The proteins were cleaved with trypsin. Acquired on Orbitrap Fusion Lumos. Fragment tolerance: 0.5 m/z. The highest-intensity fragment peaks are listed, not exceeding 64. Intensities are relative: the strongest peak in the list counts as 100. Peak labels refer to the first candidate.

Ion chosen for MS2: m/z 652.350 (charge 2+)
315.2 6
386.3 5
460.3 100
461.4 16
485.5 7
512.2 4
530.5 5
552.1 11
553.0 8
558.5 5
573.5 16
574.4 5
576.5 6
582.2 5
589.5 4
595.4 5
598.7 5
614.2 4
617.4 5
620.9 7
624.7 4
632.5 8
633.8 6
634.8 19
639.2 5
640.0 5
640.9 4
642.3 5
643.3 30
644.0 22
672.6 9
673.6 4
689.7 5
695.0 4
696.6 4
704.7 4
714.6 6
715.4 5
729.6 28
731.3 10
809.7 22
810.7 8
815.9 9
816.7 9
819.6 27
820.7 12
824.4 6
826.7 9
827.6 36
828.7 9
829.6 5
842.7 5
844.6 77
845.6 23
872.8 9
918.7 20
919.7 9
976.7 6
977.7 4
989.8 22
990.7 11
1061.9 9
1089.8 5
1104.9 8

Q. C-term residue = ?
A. K, that is, lysine.

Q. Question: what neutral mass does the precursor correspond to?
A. Neutral mass: 1302.685 Da; formula: (m/z − 1.00728) × 2.

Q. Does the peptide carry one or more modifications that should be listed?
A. Yes, oxidation on M6.

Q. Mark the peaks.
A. y4 (460.3), y5 (573.5), y6 (672.6), y7 (819.6), y8 (918.7), y9 (989.8), y10++ (552.1), b3 (315.2), b4 (386.3), b5 (485.5), b6 (632.5), b8 (844.6), b8-NH3 (827.6), p-H2O++ (643.3), y4 isotope (461.4), y5 isotope (574.4), y6 isotope (673.6), y7 isotope (820.7), b8-NH3 isotope (828.7), b8 isotope (845.6), y8 isotope (919.7), y9 isotope (990.7)

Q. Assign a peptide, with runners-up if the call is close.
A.
1. SNLAVM[Oxidation]VIPTDK (near certain, 99%)